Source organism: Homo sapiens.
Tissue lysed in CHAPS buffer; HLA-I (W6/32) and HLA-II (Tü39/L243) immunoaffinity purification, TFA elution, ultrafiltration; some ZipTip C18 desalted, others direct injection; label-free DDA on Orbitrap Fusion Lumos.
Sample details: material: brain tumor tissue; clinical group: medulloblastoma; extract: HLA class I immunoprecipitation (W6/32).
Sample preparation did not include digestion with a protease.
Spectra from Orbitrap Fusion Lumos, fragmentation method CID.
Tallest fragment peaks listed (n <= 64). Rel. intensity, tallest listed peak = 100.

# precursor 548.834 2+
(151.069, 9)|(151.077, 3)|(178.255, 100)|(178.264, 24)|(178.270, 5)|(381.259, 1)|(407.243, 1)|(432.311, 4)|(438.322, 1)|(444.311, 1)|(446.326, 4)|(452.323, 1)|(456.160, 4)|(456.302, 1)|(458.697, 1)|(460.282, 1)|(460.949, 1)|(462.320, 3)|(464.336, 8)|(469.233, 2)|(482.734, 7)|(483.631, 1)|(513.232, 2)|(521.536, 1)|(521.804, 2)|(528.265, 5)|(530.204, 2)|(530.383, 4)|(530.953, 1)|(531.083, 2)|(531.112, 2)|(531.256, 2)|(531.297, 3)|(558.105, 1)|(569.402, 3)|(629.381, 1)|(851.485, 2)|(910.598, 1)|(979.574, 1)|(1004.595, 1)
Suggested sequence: GELDLPILKV (confidence 0.90)
Modifications: none
Molecular formula: C51H89N11O15
Monoisotopic mass: 1095.6540 Da
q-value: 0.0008
Protein match: Nuclear valosin-containing protein-like (NVL, O15381)
Organism: Homo sapiens
Observed mass: 1095.653 Da
Peak annotations:
ion	m/z
b5	528.265
y5	569.402
b8	851.485
y8	910.598
b9	979.574